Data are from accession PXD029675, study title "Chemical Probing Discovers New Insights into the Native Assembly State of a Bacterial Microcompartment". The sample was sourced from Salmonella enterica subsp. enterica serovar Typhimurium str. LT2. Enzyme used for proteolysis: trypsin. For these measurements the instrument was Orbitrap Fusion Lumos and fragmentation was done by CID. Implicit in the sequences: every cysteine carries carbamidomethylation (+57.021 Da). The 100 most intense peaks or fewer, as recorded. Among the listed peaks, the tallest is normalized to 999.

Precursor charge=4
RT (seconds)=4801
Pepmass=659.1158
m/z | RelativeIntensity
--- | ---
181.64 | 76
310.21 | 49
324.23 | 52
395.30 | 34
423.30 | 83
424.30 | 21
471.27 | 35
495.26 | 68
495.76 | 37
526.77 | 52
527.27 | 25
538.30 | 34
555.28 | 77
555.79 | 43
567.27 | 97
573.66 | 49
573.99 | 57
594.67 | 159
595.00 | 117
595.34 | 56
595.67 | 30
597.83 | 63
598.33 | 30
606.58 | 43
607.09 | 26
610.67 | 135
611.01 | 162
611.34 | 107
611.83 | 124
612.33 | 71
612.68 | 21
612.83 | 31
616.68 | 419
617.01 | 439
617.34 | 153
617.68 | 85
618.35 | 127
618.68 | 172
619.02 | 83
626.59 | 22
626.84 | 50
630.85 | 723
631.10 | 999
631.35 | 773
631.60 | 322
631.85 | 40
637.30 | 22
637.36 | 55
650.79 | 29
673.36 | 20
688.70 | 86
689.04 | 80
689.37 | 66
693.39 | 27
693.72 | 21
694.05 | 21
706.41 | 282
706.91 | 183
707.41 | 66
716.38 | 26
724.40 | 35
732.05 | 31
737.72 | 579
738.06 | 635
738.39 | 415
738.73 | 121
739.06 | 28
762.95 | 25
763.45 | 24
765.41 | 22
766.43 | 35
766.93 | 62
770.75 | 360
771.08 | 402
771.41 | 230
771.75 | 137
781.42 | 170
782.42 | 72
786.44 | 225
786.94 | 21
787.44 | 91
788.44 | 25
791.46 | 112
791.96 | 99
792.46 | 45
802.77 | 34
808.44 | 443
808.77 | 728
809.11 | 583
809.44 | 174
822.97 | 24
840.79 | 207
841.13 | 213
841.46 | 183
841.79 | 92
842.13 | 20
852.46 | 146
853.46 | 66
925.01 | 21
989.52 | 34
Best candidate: LPLVFTDEHGLPLVLHAGSVLSYR
Conf.: 99%
Other contenders: none in contention
Modifications: none
Monoisotopic mass: 2632.4377 Da
Precursor mass error: -1.4 ppm
Explained intensity: 89%
Bond coverage: 16 of 23
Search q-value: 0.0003
Measured neutral mass: 2632.434 Da
Interpreted peaks: 310.21 = int PLV, 324.23 = b3, 395.30 = a4, 423.30 = b4, 424.30 = b4 13C, 471.27 = y13(3+), 495.26 = y9(2+), 495.76 = y9(2+) 13C, 526.77 = b9(2+), 527.27 = b9(2+) 13C, 538.30 = y4, 555.28 = b10(2+), 555.79 = b10(2+) 13C, 573.66 = y16(3+), 573.99 = y16(3+) 13C, 594.67 = b16(3+), 595.00 = b16(3+) 13C, 595.34 = b16(3+) 13C2, 595.67 = b16(3+) 13C3, 606.58 = y22(4+), 611.83 = b11(2+), 612.33 = b11(2+) 13C, 612.83 = b11(2+) 13C2, 616.68 = y17(3+), 617.01 = y17(3+) 13C, 617.34 = y17(3+) 13C2, 617.68 = y17(3+) 13C3, 630.85 = y23(4+), 631.10 = y23(4+) 13C, 631.35 = y23(4+) 13C2, 631.60 = y23(4+) 13C3, 673.36 = int PLVFTD, 688.70 = y19(3+), 689.04 = y19(3+) 13C, 689.37 = y19(3+) 13C2, 706.41 = y13(2+), 706.91 = y13(2+) 13C, 707.41 = y13(2+) 13C2, 724.40 = y6, 737.72 = y20(3+), 738.06 = y20(3+) 13C, 738.39 = y20(3+) 13C2, 738.73 = y20(3+) 13C3, 762.95 = y14(2+), 763.45 = y14(2+) 13C, 766.43 = b14(2+), 766.93 = b14(2+) 13C, 770.75 = y21(3+), 771.08 = y21(3+) 13C, 771.41 = y21(3+) 13C2, 771.75 = y21(3+) 13C3, 781.42 = y7, 782.42 = y7 13C, 786.44 = b7, 787.44 = b7 13C, 788.44 = b7 13C2, 791.46 = y15(2+), 791.96 = y15(2+) 13C, 792.46 = y15(2+) 13C2, 808.44 = y22(3+), 808.77 = y22(3+) 13C, 809.11 = y22(3+) 13C2, 809.44 = y22(3+) 13C3, 822.97 = b15(2+), 840.79 = y23(3+), 841.13 = y23(3+) 13C, 841.46 = y23(3+) 13C2, 841.79 = y23(3+) 13C3, 852.46 = y8, 853.46 = y8 13C, 989.52 = y9